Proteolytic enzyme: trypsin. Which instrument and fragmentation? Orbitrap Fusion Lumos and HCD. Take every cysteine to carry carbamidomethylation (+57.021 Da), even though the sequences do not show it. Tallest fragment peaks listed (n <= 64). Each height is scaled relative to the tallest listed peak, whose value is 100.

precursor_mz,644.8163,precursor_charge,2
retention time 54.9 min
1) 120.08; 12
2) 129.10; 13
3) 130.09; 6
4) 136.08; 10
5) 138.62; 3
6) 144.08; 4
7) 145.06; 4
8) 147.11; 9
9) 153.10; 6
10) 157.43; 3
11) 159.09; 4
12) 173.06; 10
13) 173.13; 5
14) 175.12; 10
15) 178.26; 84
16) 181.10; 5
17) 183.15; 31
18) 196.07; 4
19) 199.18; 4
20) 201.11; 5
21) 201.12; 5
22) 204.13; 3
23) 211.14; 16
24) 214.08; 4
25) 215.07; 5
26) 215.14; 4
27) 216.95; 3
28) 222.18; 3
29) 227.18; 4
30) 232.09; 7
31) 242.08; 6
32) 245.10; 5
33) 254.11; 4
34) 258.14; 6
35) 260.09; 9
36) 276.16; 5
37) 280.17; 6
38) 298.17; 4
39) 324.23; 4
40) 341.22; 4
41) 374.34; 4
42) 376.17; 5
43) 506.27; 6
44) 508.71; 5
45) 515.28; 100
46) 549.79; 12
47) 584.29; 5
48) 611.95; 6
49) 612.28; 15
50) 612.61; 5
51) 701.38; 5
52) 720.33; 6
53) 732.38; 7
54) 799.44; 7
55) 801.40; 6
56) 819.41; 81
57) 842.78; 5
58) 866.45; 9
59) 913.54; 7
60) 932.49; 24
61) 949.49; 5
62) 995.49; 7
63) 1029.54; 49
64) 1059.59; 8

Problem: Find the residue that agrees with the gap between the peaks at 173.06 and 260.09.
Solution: Gap of 87.03 observed, consistent with residue mass 87.03 for serine (S).

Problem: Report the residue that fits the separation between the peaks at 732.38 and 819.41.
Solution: The match is serine (S): gap 87.03, residue mass 87.03.

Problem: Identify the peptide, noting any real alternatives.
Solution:
  DGSPISDDLLEK | confident, 99%

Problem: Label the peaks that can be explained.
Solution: 129.10 [y1-H2O]; 130.09 [y1-NH3]; 145.06 [a2]; 147.11 [y1]; 173.06 [b2]; 173.13 [internal IS-CO]; 183.15 [internal PI-CO]; 199.18 [internal LL-CO]; 201.12 [internal IS]; 211.14 [internal PI]; 227.18 [internal LL]; 232.09 [a3]; 242.08 [b3-H2O]; 258.14 [y2-H2O]; 260.09 [b3]; 276.16 [y2]; 280.17 [internal SPI-H2O]; 298.17 [internal SPI]; 506.27 [y9-H2O++]; 515.28 [y9++]; 549.79 [y10-H2O++]; 732.38 [y6]; 801.40 [y7-H2O]; 819.41 [y7]; 932.49 [y8]; 1029.54 [y9]

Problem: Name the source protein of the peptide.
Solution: Neurolysin, mitochondrial (NLN, A0A8I5NWA4, Papio anubis), residues 575 to 586.

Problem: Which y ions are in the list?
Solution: y1, y2, y6, y7, y8 and y9.

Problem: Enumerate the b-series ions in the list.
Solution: b2 and b3.

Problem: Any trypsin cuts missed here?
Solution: None.